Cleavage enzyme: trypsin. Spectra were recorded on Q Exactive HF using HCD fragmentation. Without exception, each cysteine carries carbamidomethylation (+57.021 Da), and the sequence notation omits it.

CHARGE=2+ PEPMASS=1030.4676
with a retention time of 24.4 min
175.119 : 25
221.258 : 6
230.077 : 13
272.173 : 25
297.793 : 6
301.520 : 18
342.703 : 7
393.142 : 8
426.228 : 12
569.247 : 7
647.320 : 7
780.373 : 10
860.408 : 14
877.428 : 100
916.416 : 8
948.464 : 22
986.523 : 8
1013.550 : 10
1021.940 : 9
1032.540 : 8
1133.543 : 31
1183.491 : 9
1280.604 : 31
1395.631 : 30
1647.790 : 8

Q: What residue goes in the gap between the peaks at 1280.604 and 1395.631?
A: Here the gap is 115.027, a match for aspartate (D) with its residue mass of 115.027.

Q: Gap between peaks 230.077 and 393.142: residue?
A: The gap equals 163.065 and corresponds to tyrosine (Y), which has a residue mass of 163.063.

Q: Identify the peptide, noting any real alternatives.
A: NDYGSKDFGGAAPPAGENHR
ID confidence: confident, 99%

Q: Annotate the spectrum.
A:
175.12,y(1)+
230.08,b(2)+
393.14,b(3)+
780.37,y(7)+
860.41,y(8)-NH3+
877.43,y(8)+
948.46,y(9)+
1021.94,prec-NH3++
1133.54,y(12)+
1183.49,b(12)+
1280.60,y(13)+
1395.63,y(14)+

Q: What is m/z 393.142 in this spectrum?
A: The m/z 393.142 peak is b(3)+, meaning the first 3 residues (NDY), charge 1+.